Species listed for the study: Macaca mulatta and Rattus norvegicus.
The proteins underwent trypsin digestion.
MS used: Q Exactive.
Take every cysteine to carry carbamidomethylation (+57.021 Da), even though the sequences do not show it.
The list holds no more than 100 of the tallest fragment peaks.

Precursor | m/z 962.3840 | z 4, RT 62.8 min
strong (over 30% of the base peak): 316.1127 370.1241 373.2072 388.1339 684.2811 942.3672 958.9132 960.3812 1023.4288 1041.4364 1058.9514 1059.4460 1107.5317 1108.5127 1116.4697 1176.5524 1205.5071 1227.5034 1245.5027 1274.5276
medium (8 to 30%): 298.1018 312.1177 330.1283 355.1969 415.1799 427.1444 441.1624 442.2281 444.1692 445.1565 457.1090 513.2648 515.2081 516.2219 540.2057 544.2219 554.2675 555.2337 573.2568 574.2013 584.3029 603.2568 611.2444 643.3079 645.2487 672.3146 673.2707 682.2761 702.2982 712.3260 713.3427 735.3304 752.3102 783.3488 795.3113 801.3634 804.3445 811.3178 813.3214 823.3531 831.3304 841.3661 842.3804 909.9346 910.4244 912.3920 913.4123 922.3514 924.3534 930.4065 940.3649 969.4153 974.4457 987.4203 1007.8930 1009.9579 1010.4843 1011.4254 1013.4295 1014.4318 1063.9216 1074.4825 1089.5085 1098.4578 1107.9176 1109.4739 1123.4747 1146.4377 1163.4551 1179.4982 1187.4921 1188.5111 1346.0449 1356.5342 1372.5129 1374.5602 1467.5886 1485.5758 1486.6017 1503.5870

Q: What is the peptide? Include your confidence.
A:
1) EEEGKEEEVGEEEEAEGGEEAAKS[Phospho]PPAEEAAS[Phospho]PEK | 0.99

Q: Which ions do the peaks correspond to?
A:
int EEG-H2O 298.1018
int EEA-H2O 312.1177
int EEG 316.1127
int EEA 330.1283
y3-H2O+ 355.1969
b3-H2O+ 370.1241
y3+ 373.2072
b3+ 388.1339
int EEVG 415.1799
b4-H2O+ 427.1444
y4-H3PO4+ 442.2281
b4+ 445.1565
y5-H3PO4+ 513.2648
y4+ 540.2057
y11-H3PO4++ 554.2675
b5-H2O+ 555.2337
b5+ 573.2568
y6-H3PO4+ 584.3029
y11++ 603.2568
y5+ 611.2444
y6+ 682.2761
b6-H2O+ 684.2811
b6+ 702.2982
y7-H3PO4+ 713.3427
b13++ 752.3102
y7+ 811.3178
b7-H2O+ 813.3214
b7+ 831.3304
y8-H3PO4+ 842.3804
y9-H3PO4+ 913.4123
y8-H2O+ 922.3514
y18-H3PO4++ 930.4065
y8+ 940.3649
b8-H2O+ 942.3672
y19-H3PO4++ 958.9132
b8+ 960.3812
y19++ 1007.8930
y10-H3PO4+ 1010.4843
y20-H3PO4++ 1023.4288
b9-H2O+ 1041.4364
y21-H3PO4++ 1058.9514
b9+ 1059.4460
y20-NH3++ 1063.9216
b10-H2O+ 1098.4578
y11-H3PO4+ 1107.5317
b10+ 1116.4697
y22-H3PO4++ 1123.4747
y22-H2O++ 1163.4551
y11-H2O+ 1187.4921
y11+ 1205.5071
b11-H2O+ 1227.5034
b11+ 1245.5027
y12-H3PO4+ 1274.5276
b12-H2O+ 1356.5342
y12+ 1372.5129
b12+ 1374.5602
b13-H2O+ 1485.5758
b13+ 1503.5870

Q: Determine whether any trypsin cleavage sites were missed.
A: 2 (after K5 and K23).